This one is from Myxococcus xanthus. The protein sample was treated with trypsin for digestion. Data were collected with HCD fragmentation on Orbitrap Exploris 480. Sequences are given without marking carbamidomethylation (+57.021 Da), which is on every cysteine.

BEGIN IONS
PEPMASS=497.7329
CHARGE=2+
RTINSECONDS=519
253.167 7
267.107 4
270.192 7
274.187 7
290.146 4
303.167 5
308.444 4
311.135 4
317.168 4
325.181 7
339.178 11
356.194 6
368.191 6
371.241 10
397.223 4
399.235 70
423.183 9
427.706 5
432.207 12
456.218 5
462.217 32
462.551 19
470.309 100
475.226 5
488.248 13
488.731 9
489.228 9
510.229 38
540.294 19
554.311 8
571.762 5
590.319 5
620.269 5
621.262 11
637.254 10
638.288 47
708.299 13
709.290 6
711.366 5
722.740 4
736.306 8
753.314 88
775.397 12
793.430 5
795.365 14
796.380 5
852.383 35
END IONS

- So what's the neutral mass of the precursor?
  Subtract 1.00728 from the m/z and multiply the result by 2: 993.451 Da.

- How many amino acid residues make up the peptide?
  9 amino acid residues.

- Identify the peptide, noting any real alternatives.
  AAVDQGYDR
Confidence in the match: 0.99

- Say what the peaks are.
  y6 (753.314), y5 (638.288), y4 (510.229), y7 (852.383), y8²⁺ (462.217), y5-NH3 (621.262), p-H2O²⁺ M+1 (489.228), p-H2O²⁺ (488.731), y2 (290.146), y5-NH3²⁺ (311.135)

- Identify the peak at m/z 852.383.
  The annotation at m/z 852.383 is y7, which stands for the last 7 residues (VDQGYDR), charge 1+.

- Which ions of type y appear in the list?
  y2, y4, y5, y6, y7 and y8.

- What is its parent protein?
  Protein translocase subunit SecD (secD, A0AAE6KTT3), residues 515 to 523.